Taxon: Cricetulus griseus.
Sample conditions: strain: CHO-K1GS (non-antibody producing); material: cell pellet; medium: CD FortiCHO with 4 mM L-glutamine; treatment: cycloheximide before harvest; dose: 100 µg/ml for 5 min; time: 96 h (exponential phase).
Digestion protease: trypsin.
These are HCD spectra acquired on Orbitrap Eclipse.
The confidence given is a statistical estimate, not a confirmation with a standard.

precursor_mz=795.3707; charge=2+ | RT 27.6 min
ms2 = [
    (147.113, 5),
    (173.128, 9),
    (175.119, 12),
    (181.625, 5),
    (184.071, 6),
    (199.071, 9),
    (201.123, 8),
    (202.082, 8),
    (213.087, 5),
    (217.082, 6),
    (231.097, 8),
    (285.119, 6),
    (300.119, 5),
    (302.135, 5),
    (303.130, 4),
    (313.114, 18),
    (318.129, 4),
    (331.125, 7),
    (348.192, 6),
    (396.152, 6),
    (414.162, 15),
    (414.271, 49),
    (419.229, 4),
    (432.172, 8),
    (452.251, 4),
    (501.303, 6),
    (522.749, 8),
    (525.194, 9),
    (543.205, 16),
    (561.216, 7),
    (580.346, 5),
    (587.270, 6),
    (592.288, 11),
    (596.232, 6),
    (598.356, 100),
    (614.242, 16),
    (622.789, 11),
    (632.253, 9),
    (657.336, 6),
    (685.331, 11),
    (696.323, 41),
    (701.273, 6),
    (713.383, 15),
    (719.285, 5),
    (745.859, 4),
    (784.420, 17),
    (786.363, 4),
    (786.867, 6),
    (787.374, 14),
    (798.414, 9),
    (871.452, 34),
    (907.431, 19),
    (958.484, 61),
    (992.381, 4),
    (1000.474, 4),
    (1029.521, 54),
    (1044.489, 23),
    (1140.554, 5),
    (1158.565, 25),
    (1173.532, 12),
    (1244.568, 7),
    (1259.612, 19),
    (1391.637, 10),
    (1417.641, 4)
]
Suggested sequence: GGSETEASSADPSPGIK
Reliability: firm
Modifications: none
Molecular formula: C64H104N18O29
Calculated monoisotopic mass: 1588.7217 Da
Precursor error: +3.3 ppm
Bond coverage: 12 of 16
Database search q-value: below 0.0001
Taxon: Cricetulus griseus
Order not shown by the fragments: G1-S3, P14-I16
Explained peaks: 147.113: y(1) | 414.271: y(4) | 501.303: y(5) | 598.356: y(6) | 713.383: y(7) | 784.420: y(8) | 871.452: y(9) | 958.484: y(10) | 1029.521: y(11) | 1158.565: y(12) | 1259.612: y(13) | 202.082: b(3) | 331.125: b(4) | 432.172: b(5) | 561.216: b(6) | 632.253: b(7) | 719.285: b(8) | 992.381: b(11) | 580.346: y(6)-H2O | 1140.554: y(12)-H2O | 184.071: b(3)-H2O | 313.114: b(4)-H2O | 414.162: b(5)-H2O | 543.205: b(6)-H2O | 614.242: b(7)-H2O | 701.273: b(8)-H2O | 303.130: a(4) | 786.363: parent-H2O++ | 199.071: int. SE-H2O | 213.087: int. DP | 217.082: int. SE | 231.097: int. ET | 300.119: int. DPS | 302.135: int. TEA | 318.129: int. SET | 452.251: int. PSPGI | 786.867: parent-H2O++ isotope